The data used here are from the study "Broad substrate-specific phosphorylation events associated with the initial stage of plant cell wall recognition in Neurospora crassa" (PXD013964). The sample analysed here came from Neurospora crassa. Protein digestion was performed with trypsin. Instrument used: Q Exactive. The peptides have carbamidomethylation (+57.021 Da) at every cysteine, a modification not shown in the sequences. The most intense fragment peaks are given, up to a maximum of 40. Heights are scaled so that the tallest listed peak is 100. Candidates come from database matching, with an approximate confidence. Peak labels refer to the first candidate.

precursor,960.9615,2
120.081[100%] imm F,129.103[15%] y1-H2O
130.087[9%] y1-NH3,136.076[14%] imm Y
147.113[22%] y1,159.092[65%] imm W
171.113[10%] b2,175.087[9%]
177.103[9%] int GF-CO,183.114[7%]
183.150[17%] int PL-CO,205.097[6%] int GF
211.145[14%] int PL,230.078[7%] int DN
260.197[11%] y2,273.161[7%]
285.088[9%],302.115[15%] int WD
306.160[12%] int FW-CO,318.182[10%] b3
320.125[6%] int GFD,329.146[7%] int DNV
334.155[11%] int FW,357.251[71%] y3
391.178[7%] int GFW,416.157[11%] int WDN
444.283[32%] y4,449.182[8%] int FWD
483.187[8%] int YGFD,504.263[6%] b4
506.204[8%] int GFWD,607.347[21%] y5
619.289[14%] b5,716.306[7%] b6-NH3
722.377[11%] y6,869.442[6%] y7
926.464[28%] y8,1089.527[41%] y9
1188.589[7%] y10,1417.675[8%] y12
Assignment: IGFWDNVYGFDYSPLK
Chance of being right: 0.99
PTMs: none; Precursor mass error: -0.5 ppm; Matched intensity: 95%; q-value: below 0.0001; Residues whose order the peaks leave open: I1-G2